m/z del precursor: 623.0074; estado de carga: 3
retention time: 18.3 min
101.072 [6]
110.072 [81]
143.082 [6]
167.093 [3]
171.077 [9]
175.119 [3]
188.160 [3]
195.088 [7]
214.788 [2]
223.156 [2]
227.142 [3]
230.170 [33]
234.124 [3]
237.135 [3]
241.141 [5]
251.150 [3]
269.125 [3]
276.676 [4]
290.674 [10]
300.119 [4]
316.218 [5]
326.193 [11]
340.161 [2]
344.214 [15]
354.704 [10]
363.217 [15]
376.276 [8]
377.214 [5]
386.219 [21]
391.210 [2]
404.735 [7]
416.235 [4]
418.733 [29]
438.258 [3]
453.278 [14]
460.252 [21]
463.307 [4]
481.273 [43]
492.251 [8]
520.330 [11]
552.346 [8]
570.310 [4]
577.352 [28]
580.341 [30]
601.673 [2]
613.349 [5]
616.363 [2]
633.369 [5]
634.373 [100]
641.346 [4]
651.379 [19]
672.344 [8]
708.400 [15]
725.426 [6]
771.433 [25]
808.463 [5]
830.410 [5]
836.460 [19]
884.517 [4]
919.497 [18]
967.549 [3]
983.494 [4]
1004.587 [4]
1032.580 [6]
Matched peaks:
- y_1, 376.276
- y_2, 463.307
- y_3, 520.330
- y_4, 577.352
- y_5, 634.373
- y_6, 771.433
- y_6^2+, 386.219
- y_7, 884.517
- b_1, 344.214
- b_2, 481.273
- b_2^2+, 241.141
- b_3, 580.341
- b_3^2+, 290.674
- b_4, 651.379
- b_4^2+, 326.193
- b_5, 708.400
- b_5^2+, 354.704
- b_6, 836.460
- b_6^2+, 418.733
- b_7, 983.494
- b_7^2+, 492.251
- y_2-H2O^2+, 223.156
- y_5-H2O, 616.363
- y_6-H2O^2+, 377.214
- y_8-CH4SO, 967.549
- b_4-H2O, 633.369
- b_7-CH4SO, 919.497
- b_8-CH4SO, 1032.580
- a_1, 316.218
- a_2, 453.278
- a_3, 552.346
- a_6, 808.463
- prec-CH4SO^3+, 601.673
- HG-CO internal, 167.093
- HG internal, 195.088
- HV internal, 237.135
- LH internal, 251.150
- imm Q, 101.072
- imm H, 110.072
- cleaved tag, 230.170
ID: (tmt)-NHVAGQM(ox)LHGGGSK(tmt) [99%]
PTMs: a TMT 6/10/11-plex tag on the N-terminus, oxidation on M7 and a TMT 6/10/11-plex tag on K14
Chemical formula: C73[13C]8H133N23[15N]2O23S
Error: +3.6 ppm
Intensity explained: 83%
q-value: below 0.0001
From protein: Carnitine O-acetyltransferase (Crat, P47934)
Residues: 302-315
Neutral mass: 1866.000 Da
Residues the ladder does not order: none

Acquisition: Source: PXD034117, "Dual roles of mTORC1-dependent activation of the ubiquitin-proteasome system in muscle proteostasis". This one is from Mus musculus. Conditions of this sample: material: skeletal muscle. Proteolytic enzyme: trypsin. Which instrument? Q Exactive HF.